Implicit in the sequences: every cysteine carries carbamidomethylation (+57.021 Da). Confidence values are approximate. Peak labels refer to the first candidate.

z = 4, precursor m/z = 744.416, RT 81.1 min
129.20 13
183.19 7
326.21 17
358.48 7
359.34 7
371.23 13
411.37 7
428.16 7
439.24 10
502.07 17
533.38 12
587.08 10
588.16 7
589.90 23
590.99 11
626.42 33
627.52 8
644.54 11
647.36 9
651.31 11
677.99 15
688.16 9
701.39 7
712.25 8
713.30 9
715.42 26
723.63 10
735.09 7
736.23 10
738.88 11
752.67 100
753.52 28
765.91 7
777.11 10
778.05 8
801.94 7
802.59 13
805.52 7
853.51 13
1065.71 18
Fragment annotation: 359.34 y3 +PSR, 626.42 y6 +PGL, 853.51 y8 +VK, 1065.71 y10 +PD, 533.38 y10^2, 589.90 y11^2 +L, 647.36 y12^2 +D, 752.67 y14^2 +PI, 502.07 y14^3, 801.94 y15^2 +V, 644.54 b6, 715.42 a7, 627.52 y6 M+1
Putative peptide: FRGIIGVPSADGTTVPIDLPDVKPGLPSR [very likely, 90%]
Modifications: none; Elemental formula: C134H220N36O40; Intensity explained: 50%; Bond coverage: 9 of 28; Neutral mass: 2973.635 Da; Order not shown by the fragments: F1-G6, V7-T14, P16-I17, P20-D21, V22-K23, P24-L26, P27-R29

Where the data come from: Species: Methylorubrum extorquens PA1. Conditions of this sample: strain: PA1; material: bacterial cells. Cleavage enzyme: trypsin. Acquisition: HCD on Orbitrap Fusion. Fragment masses are of low resolution, good to about 0.5 m/z.